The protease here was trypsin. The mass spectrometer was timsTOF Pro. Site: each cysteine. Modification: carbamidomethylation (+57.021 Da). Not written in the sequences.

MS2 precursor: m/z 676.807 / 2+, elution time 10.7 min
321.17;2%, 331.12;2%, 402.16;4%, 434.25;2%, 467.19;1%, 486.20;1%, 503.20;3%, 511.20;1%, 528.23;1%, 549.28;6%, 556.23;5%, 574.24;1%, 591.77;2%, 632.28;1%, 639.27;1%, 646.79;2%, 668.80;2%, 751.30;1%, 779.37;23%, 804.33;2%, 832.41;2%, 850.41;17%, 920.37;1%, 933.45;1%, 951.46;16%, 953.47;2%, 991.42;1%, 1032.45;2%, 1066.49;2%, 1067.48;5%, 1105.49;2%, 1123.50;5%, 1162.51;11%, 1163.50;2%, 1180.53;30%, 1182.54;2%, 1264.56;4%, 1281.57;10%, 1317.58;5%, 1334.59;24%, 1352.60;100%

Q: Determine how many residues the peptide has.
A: The peptide has 14 residues.

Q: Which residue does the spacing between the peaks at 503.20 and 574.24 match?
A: It works out to 71.04, which fits alanine (A) (residue mass 71.04).

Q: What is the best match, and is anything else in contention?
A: ATGGDTATEDLSSK - 99%

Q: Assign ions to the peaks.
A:
y3 321.17
y4 434.25
y5 549.28
y7 779.37
y8 850.41
y9 951.46
y10 1066.49
y11 1123.50
y12 1180.53
y13 1281.57
b5 402.16
b6 503.20
b7 574.24
b9 804.33
b11 1032.45
y9-H2O 933.45
y11-H2O 1105.49
y12-H2O 1162.51
y12-NH3 1163.50
y13-H2O++ 632.28
b7-H2O 556.23
precursor 1352.60
internal TGGD 331.12

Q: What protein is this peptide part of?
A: Coatomer subunit beta (PDIGIT_LOCUS931, A0A9W4U2C7), residues 705 to 718.

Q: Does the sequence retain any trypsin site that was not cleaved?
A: The peptide contains none.